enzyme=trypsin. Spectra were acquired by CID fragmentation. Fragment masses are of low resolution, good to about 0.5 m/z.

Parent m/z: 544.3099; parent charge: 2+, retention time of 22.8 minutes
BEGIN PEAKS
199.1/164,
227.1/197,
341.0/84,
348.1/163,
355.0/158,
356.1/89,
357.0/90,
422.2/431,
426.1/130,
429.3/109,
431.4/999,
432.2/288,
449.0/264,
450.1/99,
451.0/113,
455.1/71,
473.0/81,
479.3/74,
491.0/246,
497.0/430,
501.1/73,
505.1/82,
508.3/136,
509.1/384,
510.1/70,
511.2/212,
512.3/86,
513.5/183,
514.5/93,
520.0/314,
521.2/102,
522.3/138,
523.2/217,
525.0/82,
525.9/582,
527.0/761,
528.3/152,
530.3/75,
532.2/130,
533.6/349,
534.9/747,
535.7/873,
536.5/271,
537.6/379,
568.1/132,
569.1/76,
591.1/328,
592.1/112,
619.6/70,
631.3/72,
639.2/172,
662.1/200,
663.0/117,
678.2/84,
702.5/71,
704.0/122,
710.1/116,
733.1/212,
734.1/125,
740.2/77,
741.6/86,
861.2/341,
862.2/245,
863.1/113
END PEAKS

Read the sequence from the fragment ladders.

The 2+ precursor at m/z 544.3099 corresponds to a neutral mass of 1086.605 Da.

y ladder (C-terminus first), start = water + proton (19.018):
y? 348.1: +329.1 = a stretch of undetermined residues
y? 449.0: +100.9 = T
y? 520.0: +71.0 = A
y? 591.1: +71.1 = A
y? 662.1: +71.0 = A
y? 733.1: +71.0 = A
y? 861.2: +128.1 = K/Q
Last y ion to whole peptide (MH+): 226.4 = possibly E + P, or L/I + L/I (order not shown)

b ions in order from the N-terminus, measured from a proton (1.007):
b2 227.1: +226.1 = possibly E + P, or L/I + L/I (order not shown)
b3 355.0: +127.9 = K/Q
b4 426.1: +71.1 = A
b5 497.0: +70.9 = A
b6 568.1: +71.1 = A
b7 639.2: +71.1 = A
b8 740.2: +101.0 = T
End of the b ladder to MH+ - H2O: 329.4 = a stretch of undetermined residues

From these steps alone: (226.1 Da)(K/Q)AAAAT(329.1 Da).

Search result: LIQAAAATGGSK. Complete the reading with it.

LI accounts for the 226.1 gap (calc. 226.168).
GGSK accounts for the 329.1 gap (calc. 329.170).
The whole peptide comes to 1086.603 Da, against 1086.605 measured.

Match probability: 99%
Annotation: {"b(2)": 227.1, "y(4)": 348.1, "b(3)": 355.0, "b(4)": 426.1, "y(10)²⁺": 431.4, "y(5)": 449.0, "y(5) isotope": 450.1, "b(5)": 497.0, "y(6)": 520.0, "y(6) isotope": 521.2, "prec-H2O²⁺": 534.9, "b(6)": 568.1, "y(7)": 591.1, "y(7) isotope": 592.1, "b(7)": 639.2, "y(8)": 662.1, "y(9)": 733.1, "y(9) isotope": 734.1, "b(8)": 740.2, "y(10)": 861.2}